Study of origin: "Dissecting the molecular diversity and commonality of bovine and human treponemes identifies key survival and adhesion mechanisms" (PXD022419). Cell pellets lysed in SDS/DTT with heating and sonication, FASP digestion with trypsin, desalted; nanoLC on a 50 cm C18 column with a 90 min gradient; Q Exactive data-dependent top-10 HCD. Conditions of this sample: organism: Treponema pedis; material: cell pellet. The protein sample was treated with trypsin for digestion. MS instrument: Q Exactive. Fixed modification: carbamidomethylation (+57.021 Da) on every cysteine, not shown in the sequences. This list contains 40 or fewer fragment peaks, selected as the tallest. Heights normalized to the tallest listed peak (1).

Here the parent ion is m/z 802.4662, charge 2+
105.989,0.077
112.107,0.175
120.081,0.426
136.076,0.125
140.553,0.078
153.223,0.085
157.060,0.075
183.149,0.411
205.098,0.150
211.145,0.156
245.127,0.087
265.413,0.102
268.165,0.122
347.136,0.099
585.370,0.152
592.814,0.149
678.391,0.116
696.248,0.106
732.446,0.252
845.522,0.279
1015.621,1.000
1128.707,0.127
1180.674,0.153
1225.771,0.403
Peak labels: y(5) at 585.37, y(6) at 732.45, y(7) at 845.52, y(9) at 1015.62, y(10) at 1128.71, y(11) at 1225.77, b(2) at 205.10, y(2)-NH3 at 245.13, internal-PI-CO at 183.15, internal-PI at 211.15, internal-PIG at 268.17, immonium F at 120.08
Possible sequences:
1. FGSSPIGLIFPILSR [almost certain, 99%]
Modifications: none
Molecular formula: C77H122N18O19
Calculated monoisotopic mass: 1602.9134 Da
Precursor mass error: +2.8 ppm
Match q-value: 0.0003
Protein match: Coenzyme F420:L-glutamate ligase-like domain-containing protein (TPE_2291, S5ZWJ7)
Stretches of unproven order: F1-G2, G7-L8, P11-R15